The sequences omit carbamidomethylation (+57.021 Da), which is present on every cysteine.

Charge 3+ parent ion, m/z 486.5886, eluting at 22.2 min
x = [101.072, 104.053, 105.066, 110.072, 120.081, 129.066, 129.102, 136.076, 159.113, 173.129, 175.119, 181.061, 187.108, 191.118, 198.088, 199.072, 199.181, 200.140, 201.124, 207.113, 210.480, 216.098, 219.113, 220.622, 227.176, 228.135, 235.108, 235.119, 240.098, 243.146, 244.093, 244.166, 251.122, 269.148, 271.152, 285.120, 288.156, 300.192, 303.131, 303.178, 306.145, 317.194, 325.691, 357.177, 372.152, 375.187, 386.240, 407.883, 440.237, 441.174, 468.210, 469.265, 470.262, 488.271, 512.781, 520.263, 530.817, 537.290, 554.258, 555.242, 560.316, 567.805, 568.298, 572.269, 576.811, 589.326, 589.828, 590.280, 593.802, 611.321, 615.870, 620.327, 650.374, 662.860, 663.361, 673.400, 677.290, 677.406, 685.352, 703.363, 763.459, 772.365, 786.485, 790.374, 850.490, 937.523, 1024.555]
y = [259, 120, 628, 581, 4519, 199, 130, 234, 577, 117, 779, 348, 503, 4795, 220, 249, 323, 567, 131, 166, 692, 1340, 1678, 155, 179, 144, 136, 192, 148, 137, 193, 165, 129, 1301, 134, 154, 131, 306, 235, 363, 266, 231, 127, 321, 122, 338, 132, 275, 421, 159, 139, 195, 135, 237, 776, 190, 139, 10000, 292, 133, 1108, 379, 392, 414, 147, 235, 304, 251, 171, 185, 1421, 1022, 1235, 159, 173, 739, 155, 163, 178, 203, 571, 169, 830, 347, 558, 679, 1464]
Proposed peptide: AFSQSSSLIPHQR (prob. 0.99)
Mods: none
Elemental formula: C63H100N20O20
Monoisotopic mass: 1456.7423 Da
Precursor error: +1.2 ppm
Intensity explained: 72%
Source protein: Zinc finger protein 69 homolog B (ZFP69B, Q9UJL9)
Location: 315-327
Taxon: Homo sapiens
Interpreted peaks:
| m/z | ion |
|---|---|
| 101.07 | Imm-Q |
| 110.07 | Imm-H |
| 120.08 | Imm-F |
| 173.13 | int. SL-CO |
| 175.12 | y1 |
| 191.12 | a2 |
| 198.09 | int. SQ-H2O |
| 199.18 | int. LI-CO |
| 201.12 | int. SL |
| 207.11 | int. FS-CO |
| 216.10 | int. SQ |
| 219.11 | b2 |
| 220.62 | y3++ |
| 227.18 | int. LI |
| 235.11 | int. FS |
| 235.12 | int. PH |
| 269.15 | y4++ |
| 285.12 | int. SQS-H2O |
| 288.16 | int. SSL |
| 303.13 | int. SQS |
| 303.18 | y2 |
| 306.15 | b3 |
| 325.69 | y5++ |
| 375.19 | int. SSSL |
| 440.24 | y3 |
| 469.27 | y8++ |
| 512.78 | y9++ |
| 520.26 | y4-NH3 |
| 537.29 | y4 |
| 567.81 | y10-H2O++ |
| 568.30 | y10-NH3++ |
| 576.81 | y10++ |
| 611.32 | y11-H2O++ |
| 620.33 | y11++ |
| 650.37 | y5 |
| 677.29 | b7-H2O |
| 685.35 | y12-NH3++ |
| 763.46 | y6 |
| 790.37 | b8-H2O |
| 850.49 | y7 |
| 937.52 | y8 |
| 1024.56 | y9 |

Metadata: Species of origin: Homo sapiens. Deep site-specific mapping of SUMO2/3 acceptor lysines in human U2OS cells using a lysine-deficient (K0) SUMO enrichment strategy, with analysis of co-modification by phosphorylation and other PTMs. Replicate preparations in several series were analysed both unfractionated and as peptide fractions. Sample conditions: strain: U2OS; material: cells; method: Q Exactive HF; fraction: F6. Proteolysis was carried out with trypsin. Fragment ions were generated by HCD.